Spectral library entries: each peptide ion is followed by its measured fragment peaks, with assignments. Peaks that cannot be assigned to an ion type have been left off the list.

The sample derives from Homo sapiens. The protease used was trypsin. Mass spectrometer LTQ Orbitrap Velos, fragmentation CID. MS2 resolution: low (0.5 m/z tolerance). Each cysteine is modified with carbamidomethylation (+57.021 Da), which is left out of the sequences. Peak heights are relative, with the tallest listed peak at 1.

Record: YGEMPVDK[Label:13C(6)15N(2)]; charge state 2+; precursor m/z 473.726
221.03;0.49 "b2"
270.17;0.30 "y2"
299.23;0.28 "y5++"
350.16;0.56 "b3"
351.26;0.17 "b3 isotope"
579.27;0.15 "y5-H2O"
597.24;0.91 "y5"
598.22;0.18 "y5 isotope"
726.30;0.89 "y6"
727.28;0.23 "y6 isotope"
783.33;1.00 "y7"
784.32;0.29 "y7 isotope"
Certainty: 98%

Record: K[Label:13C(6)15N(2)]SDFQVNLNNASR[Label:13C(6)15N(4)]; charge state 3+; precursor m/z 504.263
343.23;0.42 "y3"
357.33;0.14 "b6++"
414.40;0.26 "b7++"
449.42;0.20 "y8++"
457.22;0.93 "y4"
458.29;0.19 "y4 isotope"
470.89;0.65 "b8++"
554.21;0.20 "y5-NH3"
571.19;1.00 "y5"
572.22;0.35 "y5 isotope"
597.27;0.24 "b5-NH3"
614.26;0.83 "b5"
615.24;0.19 "b5 isotope"
620.40;0.20 "b11++"
684.36;0.39 "y6"
713.33;0.47 "b6"
714.32;0.19 "b6 isotope"
798.39;0.23 "y7"
827.38;0.39 "b7"
828.34;0.22 "b7 isotope"
Certainty: 99%